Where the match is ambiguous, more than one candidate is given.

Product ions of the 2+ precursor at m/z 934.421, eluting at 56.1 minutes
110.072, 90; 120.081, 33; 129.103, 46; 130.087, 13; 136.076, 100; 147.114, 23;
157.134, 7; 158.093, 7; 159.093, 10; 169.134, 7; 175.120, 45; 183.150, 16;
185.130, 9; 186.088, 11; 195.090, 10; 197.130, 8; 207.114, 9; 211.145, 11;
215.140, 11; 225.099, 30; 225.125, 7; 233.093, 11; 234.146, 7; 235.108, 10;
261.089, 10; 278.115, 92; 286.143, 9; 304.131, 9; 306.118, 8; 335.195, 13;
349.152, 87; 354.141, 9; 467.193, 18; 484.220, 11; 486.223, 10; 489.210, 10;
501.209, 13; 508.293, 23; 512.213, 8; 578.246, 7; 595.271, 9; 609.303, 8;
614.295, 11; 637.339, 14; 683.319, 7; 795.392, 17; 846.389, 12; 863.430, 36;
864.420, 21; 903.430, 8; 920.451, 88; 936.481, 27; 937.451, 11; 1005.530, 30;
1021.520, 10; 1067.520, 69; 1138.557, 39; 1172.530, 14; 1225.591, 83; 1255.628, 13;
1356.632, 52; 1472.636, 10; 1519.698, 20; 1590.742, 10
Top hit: YNAYMSAFGPEEGYLR, high
PTMs: none | Molecular formula: C85H118N20O26S | Calculated monoisotopic mass: 1866.8247 Da | Backbone bonds with an ion: 11 of 15 | Stretches of unproven order: Y1-N2, P10-E11, G13-L15
Explained peaks: y1 (175.120), y4 (508.293), y5 (637.339), y7 (863.430), y8 (920.451), y9 (1067.520), y10 (1138.557), y11 (1225.591), y12 (1356.632), y13 (1519.698), y14 (1590.742), b2 (278.115), b3 (349.152), b4 (512.213), y1-NH3 (158.093), y8-NH3 (903.430), b2-NH3 (261.089), a4 (484.220), NA internal (186.088), AY-CO internal (207.114), AY internal (235.108), immonium F (120.081), immonium Y (136.076)

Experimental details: Enzymatic digestion was performed using trypsin. Ions fragmented via HCD.